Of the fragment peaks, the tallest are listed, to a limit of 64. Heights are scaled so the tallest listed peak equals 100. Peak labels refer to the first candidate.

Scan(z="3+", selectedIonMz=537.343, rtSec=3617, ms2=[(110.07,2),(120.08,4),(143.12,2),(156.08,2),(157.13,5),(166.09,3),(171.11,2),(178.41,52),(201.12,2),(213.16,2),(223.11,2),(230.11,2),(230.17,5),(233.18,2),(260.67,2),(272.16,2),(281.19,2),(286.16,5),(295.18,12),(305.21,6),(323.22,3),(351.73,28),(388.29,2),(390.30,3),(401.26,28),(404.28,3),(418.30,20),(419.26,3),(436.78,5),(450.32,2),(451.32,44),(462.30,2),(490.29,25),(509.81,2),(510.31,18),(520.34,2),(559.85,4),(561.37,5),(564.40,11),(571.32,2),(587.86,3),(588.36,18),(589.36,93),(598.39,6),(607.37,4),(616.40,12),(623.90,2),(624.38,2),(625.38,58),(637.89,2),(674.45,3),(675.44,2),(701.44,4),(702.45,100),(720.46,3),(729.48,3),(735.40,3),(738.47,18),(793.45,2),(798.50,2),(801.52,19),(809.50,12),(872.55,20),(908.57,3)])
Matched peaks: 451.32 = y1 +K(+304.21), 625.38 = y3 +SS, 738.47 = y4 +L, 809.50 = y5 +A, 908.57 = y6 +V, 419.26 = b1 +(+304.21)-N, 490.29 = b2 +A, 589.36 = b3 +V, 702.45 = b4 +I, 801.52 = b5 +V, 872.55 = b6 +A, 520.34 = y2-H2O, 260.67 = y2-H2O++, 607.37 = y3-H2O, 720.46 = y4-H2O, 462.30 = a2, 561.37 = a3, 674.45 = a4, 143.12 = int(AV-CO), 171.11 = int(AV), 201.12 = int(LS), 213.16 = int(VI), 272.16 = int(ALS), 305.21 = cleaved tag
Best match: (+304.21)-NAVIVALSSK(+304.21)
Certainty: secure, 99%
Elemental formula: C60[13C]14H130N14[15N]4O20
Backbone bonds with an ion: 8 of 9
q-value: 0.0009
Neutral mass: 1609.007 Da
Order not fixed by the main ion series: none

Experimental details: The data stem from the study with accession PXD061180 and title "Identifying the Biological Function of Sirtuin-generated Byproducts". The sample was prepared from Homo sapiens. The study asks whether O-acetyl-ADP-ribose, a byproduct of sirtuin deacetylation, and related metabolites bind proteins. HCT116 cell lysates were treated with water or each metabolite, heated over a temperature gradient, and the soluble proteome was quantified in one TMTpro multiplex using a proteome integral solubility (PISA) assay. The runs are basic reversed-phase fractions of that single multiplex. Sample details: strain: HCT116; material: cell lysate; extract: soluble fraction after 48-58 °C heat gradient; multiplexed treatments: water control, O-acetyl-ADP-ribose, ADP-ribose, nicotinamide, NAD, AMP (1 mM each). Cleavage enzyme: trypsin. Data were collected with HCD fragmentation on Orbitrap Fusion Lumos.